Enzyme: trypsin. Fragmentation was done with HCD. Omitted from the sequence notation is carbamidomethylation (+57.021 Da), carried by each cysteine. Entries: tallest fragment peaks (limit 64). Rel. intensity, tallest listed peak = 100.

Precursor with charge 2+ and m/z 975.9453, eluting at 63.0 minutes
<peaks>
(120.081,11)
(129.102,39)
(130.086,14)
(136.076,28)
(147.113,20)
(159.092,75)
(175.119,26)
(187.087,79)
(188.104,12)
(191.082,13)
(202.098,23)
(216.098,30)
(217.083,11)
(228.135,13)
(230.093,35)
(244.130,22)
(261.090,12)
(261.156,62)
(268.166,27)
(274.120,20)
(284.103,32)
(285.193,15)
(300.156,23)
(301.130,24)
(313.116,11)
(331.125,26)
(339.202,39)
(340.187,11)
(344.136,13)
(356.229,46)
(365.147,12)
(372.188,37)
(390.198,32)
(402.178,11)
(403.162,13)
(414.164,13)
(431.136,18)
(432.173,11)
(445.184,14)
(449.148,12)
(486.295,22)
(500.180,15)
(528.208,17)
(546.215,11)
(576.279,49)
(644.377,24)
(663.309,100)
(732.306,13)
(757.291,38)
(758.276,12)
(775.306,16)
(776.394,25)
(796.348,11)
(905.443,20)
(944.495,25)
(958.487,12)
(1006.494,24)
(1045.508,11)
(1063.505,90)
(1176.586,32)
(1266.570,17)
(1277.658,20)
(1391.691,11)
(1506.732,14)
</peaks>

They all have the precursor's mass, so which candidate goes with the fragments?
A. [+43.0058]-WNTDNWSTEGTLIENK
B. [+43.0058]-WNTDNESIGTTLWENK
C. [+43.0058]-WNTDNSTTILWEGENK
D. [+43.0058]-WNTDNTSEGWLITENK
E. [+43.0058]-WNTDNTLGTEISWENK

[+43.0058]-WNTDNTLGTEISWENK (E). Matched ions (b and y): 9 for A, 10 for B, 9 for C, 11 for D and 17 for E.

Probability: 99%
Peaks accounted for: 129.102 [y1-H2O], 130.086 [y1-NH3], 147.113 [y1], 159.092 [Imm-W], 188.104 [internal NT-CO], 202.098 [a1], 216.098 [internal NT], 217.083 [internal TD], 230.093 [b1], 244.130 [y2-NH3], 261.156 [y2], 274.120 [internal SW], 313.116 [internal NTD-H2O], 331.125 [internal NTD], 344.136 [b2], 372.188 [y3-H2O], 390.198 [y3], 403.162 [internal SWE], 432.173 [internal TDNT], 445.184 [b3], 576.279 [y4], 663.309 [y5], 757.291 [b6-H2O], 758.276 [b6-NH3], 775.306 [b6], 776.394 [y6], 905.443 [y7], 1006.494 [y8], 1045.508 [y9-H2O], 1063.505 [y9], 1176.586 [y10], 1277.658 [y11], 1391.691 [y12], 1506.732 [y13]